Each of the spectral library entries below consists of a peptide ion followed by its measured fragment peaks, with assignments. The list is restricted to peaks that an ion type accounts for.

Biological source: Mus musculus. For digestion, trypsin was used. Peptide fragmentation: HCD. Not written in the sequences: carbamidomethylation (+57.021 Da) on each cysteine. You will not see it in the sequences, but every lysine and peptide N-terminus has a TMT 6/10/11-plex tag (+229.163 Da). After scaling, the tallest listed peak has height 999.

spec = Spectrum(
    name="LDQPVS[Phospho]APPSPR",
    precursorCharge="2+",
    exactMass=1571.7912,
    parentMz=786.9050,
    peak_list=[(112.087,41,"Imm-R-17"),(175.120,61,"y1"),(185.092,19,"internal PS"),(230.171,473,"intact tag"),(255.146,85,"y2-17"),(272.172,86,"y2"),(282.145,65,"internal PPS"),(315.260,107,"a1"),(343.255,84,"b1"),(456.258,17,"y4"),(458.283,497,"b2"),(536.283,146,"y5-17"),(553.311,236,"y5"),(558.345,79,"a3"),(586.341,274,"b3"),(624.348,61,"y6"),(683.393,16,"b4"),(693.372,25,"y7-98"),(737.916,999,"parent-98(2+)"),(851.484,77,"b6-98"),(889.491,251,"y9-98"),(922.521,168,"b7-98"),(1017.548,266,"y10-98"),(1132.573,134,"y11-98")]
)
Conf.: 0.99

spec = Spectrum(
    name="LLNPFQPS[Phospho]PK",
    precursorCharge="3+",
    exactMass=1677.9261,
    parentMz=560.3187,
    peak_list=[(101.072,42,"Imm-Q"),(217.134,80,"internal PF-28"),(230.171,345,"intact tag"),(245.129,43,"internal PF"),(265.059,49,"internal PS[Phospho]"),(315.260,81,"a1"),(343.256,294,"b1"),(369.194,81,"y4(2+)"),(376.277,357,"y1"),(456.340,260,"b2"),(473.330,499,"y2"),(542.387,50,"a3"),(570.383,999,"b3"),(639.404,147,"y4-98"),(814.502,60,"b5")]
)
Conf.: 0.99